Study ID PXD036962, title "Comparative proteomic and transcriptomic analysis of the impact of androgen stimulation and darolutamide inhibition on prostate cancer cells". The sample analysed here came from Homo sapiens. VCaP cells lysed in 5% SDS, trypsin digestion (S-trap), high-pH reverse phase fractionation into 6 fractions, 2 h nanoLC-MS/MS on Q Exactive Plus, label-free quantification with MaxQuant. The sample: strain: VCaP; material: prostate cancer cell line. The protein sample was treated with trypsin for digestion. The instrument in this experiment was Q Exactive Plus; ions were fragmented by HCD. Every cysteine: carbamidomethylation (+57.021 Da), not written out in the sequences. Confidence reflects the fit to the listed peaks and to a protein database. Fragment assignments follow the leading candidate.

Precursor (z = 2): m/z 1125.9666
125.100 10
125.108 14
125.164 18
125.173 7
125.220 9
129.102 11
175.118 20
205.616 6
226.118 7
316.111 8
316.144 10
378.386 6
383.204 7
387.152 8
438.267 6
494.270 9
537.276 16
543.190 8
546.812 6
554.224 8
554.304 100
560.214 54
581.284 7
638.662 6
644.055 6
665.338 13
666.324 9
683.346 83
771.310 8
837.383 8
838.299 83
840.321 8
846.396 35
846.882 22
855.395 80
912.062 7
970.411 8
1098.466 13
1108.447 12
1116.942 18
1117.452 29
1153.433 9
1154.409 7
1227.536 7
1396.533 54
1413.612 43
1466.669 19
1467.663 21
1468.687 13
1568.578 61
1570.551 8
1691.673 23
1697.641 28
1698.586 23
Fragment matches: 175.118: y1 | 226.118: int PQ | 316.144: b2 | 383.204: y3-NH3 | 537.276: y5-NH3 | 543.190: b4-NH3 | 554.304: y5 | 560.214: b4 | 665.338: y6-H2O | 666.324: y6-NH3 | 683.346: y6 | 837.383: y8-H2O | 838.299: b6 | 840.321: b14-H2O(2+) | 855.395: y8 | 970.411: y9 | 1098.466: y10 | 1116.942: prec-H2O(2+) | 1117.452: prec-NH3(2+) | 1153.433: b9 | 1227.536: y11 | 1396.533: b11 | 1413.612: y13 | 1568.578: b13 | 1697.641: b14
Top candidate: [Formyl]-MREDYDSVEQDGDEPGPQR, 90%
Formula: C90H135N27O39S; Calculated mass: 2249.9131 Da; Error: +2.5 ppm; Species: Homo sapiens; Residues the ladder does not order: M1-R2, E3-D4, Y5-D6, S7-V8, G12-D13, P15-Q18